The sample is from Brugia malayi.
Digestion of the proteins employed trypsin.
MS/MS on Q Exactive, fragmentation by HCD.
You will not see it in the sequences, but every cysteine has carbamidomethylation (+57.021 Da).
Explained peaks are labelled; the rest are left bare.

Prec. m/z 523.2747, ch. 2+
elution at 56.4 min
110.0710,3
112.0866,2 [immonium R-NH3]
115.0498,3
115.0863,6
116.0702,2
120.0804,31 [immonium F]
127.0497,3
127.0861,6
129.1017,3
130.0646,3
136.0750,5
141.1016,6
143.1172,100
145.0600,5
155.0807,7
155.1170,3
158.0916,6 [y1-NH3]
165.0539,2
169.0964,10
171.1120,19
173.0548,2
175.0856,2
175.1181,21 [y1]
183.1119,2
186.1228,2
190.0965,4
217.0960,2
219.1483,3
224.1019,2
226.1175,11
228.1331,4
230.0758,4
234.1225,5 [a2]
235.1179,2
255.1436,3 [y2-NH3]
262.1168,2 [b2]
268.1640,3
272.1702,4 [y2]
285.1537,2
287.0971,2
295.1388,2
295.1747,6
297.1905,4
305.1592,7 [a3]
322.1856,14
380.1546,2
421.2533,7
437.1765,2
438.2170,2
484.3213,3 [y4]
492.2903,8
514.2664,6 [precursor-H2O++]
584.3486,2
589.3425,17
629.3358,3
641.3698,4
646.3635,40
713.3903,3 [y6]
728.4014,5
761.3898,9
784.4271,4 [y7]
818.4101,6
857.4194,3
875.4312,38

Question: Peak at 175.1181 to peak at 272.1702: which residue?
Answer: A residue mass of 97.0528, that of proline (P), matches the observed gap of 97.0521.

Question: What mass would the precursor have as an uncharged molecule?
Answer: Mass (neutral) 1044.535 Da, computed as (m/z − 1.00728) × 2.

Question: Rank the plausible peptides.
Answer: NFANDVIPR (prob. 98%)

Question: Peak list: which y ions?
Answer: y1, y2, y4, y6 and y7.

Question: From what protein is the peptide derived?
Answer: 1,4-alpha-glucan branching enzyme (Bm5528, A0A4E9FA70), residues 201 to 209; it is shared, with other genes numbering 1.

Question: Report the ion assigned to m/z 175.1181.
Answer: The annotation at m/z 175.1181 is y1, which stands for the last residue (R), charge 1+.